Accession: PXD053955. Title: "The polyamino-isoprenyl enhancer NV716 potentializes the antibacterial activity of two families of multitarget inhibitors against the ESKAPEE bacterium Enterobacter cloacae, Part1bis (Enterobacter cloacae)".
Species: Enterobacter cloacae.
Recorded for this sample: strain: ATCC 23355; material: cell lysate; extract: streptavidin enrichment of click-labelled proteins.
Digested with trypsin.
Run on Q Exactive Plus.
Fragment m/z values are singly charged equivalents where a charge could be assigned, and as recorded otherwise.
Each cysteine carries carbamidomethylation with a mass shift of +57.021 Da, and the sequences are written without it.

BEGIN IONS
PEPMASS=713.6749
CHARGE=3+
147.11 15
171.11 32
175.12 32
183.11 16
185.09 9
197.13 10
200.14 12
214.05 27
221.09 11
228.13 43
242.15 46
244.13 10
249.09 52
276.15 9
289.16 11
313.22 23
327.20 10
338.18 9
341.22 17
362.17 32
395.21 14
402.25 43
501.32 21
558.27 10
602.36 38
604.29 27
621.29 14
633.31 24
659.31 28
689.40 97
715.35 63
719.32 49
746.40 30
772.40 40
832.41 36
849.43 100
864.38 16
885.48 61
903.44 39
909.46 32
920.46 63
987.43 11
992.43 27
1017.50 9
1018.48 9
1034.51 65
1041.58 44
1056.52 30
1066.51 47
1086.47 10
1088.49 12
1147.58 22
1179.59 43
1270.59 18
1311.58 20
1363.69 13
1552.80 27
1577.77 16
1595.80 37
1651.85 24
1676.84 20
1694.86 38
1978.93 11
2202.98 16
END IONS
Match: DKETFNEQLNACSTVLNR
Match confidence: secure, 99%
PTMs: only the fixed ones | Molecular formula: C88H143N27O33S | Theoretical neutral mass: 2138.0062 Da | Precursor error: -1.6 ppm | Intensity explained: 36% | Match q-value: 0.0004 | Protein: Uncharacterized protein (HWQ14_14685, A0A7H8UG53) | Location: 147-164 | Organism: Enterobacter cloacae | Order not fixed by the main ion series: D1-K2, E3-F5, N6-E7
Annotation:
175.12 → y1
289.16 → y2
402.25 → y3
501.32 → y4
602.36 → y5
689.40 → y6
849.43 → y7
920.46 → y8
1034.51 → y9
1147.58 → y10
244.13 → b2
621.29 → b5
864.38 → b7
992.43 → b8
832.41 → y7-NH3
903.44 → y8-NH3
1088.49 → b9-NH3
327.20 → VLN internal